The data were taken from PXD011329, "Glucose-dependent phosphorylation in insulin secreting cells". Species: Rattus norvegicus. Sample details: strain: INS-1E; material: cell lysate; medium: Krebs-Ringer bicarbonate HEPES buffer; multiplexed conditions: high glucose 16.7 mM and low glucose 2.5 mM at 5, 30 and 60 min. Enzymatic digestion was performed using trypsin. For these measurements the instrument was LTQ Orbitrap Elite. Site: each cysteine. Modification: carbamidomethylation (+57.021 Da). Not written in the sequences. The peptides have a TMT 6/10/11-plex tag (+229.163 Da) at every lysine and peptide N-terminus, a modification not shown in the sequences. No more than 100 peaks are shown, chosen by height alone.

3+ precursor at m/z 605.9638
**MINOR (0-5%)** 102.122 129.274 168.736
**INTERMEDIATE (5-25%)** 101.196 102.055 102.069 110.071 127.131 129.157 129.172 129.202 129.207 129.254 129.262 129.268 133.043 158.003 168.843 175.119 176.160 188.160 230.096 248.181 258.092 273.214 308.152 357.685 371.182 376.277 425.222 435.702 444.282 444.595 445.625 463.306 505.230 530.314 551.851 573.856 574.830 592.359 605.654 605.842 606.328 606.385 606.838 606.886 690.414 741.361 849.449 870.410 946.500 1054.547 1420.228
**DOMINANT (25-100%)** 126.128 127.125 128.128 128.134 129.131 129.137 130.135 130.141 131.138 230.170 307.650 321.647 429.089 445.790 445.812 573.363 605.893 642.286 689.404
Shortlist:
  DCHVEPCPESK	0.99
Modified residues: only the fixed ones
Molecular formula: C70[13C]8H124N18[15N]2O25S2
Theoretical neutral mass: 1814.8697 Da
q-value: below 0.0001
Neutral mass: 1814.870 Da
Order not shown by the fragments: D1-C2
Assignments:
376.277,y1
463.306,y2
592.359,y3
689.404,y4
849.449,y5
425.222,y5 2+
946.500,y6
505.230,b2
642.286,b3
321.647,b3 2+
741.361,b4
371.182,b4 2+
870.410,b5
435.702,b5 2+
102.055,imm(E)
110.071,imm(H)
133.043,imm(C(cam))
230.170,intact tag
126.128,tag reporter
127.125,tag reporter
127.131,tag reporter
128.128,tag reporter
128.134,tag reporter
129.131,tag reporter
129.137,tag reporter
130.135,tag reporter
130.141,tag reporter
131.138,tag reporter